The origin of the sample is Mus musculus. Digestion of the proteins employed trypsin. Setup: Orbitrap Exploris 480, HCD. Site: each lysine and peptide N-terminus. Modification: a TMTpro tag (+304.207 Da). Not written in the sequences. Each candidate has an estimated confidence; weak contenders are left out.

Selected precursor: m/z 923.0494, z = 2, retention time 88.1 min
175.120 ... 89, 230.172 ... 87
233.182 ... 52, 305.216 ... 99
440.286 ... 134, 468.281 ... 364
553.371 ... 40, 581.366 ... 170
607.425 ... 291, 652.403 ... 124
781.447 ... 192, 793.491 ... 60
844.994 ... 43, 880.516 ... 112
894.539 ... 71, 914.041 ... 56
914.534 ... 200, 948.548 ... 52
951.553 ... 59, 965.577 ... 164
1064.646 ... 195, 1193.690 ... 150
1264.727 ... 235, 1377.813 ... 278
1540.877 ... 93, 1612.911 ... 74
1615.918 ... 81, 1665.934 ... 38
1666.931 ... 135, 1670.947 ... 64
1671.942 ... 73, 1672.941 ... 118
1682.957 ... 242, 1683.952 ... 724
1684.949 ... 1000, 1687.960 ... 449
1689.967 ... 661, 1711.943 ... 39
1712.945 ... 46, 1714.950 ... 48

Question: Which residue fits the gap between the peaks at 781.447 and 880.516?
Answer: They sit 99.069 apart, and that matches valine (V) (residue mass 99.068).

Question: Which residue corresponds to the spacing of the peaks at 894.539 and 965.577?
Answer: The step is 71.038; alanine (A) has residue mass 71.037 and matches it.

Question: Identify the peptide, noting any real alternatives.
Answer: YLAEVATGEKR (confidence 0.99)

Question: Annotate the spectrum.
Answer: b1 = 468.28 | y2 = 607.43 | y10 = 1377.81 | y9 = 1264.73 | prec-17(2+) = 914.53 | y7 = 1064.65 | b4 = 781.45 | b2 = 581.37 | y6 = 965.58 | y8 = 1193.69 | a1 = 440.29 | b3 = 652.40 | b5 = 880.52 | whole tag = 305.22 | y1 = 175.12 | y5 = 894.54 | y4 = 793.49 | b6 = 951.55 | prec-18(2+) = 914.04 | y6-17 = 948.55 | a2 = 553.37